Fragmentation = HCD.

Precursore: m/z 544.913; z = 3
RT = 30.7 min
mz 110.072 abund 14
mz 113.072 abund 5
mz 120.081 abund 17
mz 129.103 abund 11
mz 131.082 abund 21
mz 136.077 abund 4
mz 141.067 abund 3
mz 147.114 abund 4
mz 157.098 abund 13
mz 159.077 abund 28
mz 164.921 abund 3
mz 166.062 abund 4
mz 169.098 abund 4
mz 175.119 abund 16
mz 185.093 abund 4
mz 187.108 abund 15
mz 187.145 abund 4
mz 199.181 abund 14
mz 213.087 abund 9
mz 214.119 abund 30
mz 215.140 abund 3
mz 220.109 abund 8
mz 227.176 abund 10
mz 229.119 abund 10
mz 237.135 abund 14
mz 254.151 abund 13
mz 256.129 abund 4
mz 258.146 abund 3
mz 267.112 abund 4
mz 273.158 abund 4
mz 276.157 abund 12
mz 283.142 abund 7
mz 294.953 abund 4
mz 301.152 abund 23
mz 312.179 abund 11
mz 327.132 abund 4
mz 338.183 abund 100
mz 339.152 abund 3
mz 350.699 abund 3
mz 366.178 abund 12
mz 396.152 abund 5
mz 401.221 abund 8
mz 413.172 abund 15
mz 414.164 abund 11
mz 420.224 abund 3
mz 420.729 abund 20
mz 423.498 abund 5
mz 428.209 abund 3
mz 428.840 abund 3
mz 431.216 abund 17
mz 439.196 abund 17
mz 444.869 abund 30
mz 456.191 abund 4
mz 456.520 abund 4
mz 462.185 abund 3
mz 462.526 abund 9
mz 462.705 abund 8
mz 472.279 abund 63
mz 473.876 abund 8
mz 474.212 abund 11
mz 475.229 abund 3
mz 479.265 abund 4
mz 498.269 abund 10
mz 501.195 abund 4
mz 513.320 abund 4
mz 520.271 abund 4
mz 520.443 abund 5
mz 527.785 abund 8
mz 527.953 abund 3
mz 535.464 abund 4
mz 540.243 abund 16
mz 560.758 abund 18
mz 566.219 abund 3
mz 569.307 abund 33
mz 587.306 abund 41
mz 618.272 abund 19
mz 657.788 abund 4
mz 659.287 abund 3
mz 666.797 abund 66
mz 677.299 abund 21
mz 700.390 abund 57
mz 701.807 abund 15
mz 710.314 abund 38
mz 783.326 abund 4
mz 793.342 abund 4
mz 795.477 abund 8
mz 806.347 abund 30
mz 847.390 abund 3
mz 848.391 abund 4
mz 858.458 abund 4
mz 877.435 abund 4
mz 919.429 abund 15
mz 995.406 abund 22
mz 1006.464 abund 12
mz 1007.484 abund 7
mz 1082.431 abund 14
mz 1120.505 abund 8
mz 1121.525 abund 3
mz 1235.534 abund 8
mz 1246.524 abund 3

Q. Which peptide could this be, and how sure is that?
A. GGVSPDNSIEHSDYR [near certain]

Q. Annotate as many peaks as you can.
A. 338.183: y(2) | 666.797: y(11)(2+) | 710.314: y(12)(2+) | 806.347: y(6) | 214.119: b(3) | 301.152: b(4) | 677.299: y(5) | 618.272: y(10)(2+) | 560.758: y(9)(2+) | 540.243: y(4) | 175.119: y(1) | 919.429: y(7) | 110.072: imm(H) | 1006.464: y(8) | 414.164: SPDN internal | 474.212: y(12)(3+) M+1 | 1235.534: y(10) | 473.876: y(12)(3+) | 1120.505: y(9) | 283.142: b(4)-H2O | 273.158: a(4) | 657.788: y(11)-H2O(2+) | 327.132: PDN internal | 136.077: imm(Y) | 659.287: y(5)-H2O | 339.152: y(5)(2+)